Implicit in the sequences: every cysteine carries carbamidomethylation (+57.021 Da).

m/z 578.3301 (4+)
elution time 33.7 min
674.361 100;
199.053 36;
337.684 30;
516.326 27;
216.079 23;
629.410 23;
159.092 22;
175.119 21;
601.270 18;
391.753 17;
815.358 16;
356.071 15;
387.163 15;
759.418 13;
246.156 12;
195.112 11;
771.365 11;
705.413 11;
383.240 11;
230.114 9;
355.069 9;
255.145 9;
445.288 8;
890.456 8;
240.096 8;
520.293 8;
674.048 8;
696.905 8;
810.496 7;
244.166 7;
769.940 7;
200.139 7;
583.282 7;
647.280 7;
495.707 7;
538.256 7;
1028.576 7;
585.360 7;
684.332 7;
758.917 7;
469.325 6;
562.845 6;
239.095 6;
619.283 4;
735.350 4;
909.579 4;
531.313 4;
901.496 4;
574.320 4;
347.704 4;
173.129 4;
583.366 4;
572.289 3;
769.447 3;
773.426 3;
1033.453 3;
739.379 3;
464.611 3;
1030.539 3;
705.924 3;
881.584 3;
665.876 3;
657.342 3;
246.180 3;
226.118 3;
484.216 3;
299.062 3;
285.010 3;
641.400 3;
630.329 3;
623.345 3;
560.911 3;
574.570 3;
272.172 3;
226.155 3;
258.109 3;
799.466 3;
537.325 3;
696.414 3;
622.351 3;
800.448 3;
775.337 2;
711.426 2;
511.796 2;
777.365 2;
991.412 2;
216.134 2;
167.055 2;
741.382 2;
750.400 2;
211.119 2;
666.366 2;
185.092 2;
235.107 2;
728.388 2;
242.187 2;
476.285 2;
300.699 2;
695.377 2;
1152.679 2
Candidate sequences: {"ARLKNQVTQLKEQVPGFTPR": "99%"}
Monoisotopic mass: 2309.2968 Da
Precursor error: -2.4 ppm
Matched intensity: 31%
Bonds covered: 12 of 19
Source protein: C-1-tetrahydrofolate synthase, cytoplasmic (MTHFD1, P11586)
Species: Homo sapiens
Stretches of unproven order: A1-K4, T8-L10, P15-G16, F17-T18
Annotated peaks: 674.361 is y6; 337.684 is y6^2; 175.119 is y1; 705.413 is b12^2; 255.145 is y2-17; 520.293 is y4; 696.905 is b12-17^2; 810.496 is b7; 469.325 is b4; 901.496 is y8; 347.704 is b6-17^2; 583.366 is b5; 769.447 is b13^2; 773.426 is y7; 1030.539 is y9; 657.342 is y6-17; 272.172 is y2; 696.414 is b12-18^2; 800.448 is y14^2; 711.426 is b6; 511.796 is b9-17^2; 211.119 is b2-17; 1152.679 is b10

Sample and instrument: Species: Homo sapiens. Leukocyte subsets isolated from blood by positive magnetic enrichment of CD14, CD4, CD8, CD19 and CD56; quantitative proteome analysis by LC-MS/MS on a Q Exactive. Conditions of this sample: clinical group: rheumatoid arthritis; material: CD14+ monocytes; method: LC-MS/MS Q Exactive. Digestion protease: trypsin. Fragmented using HCD.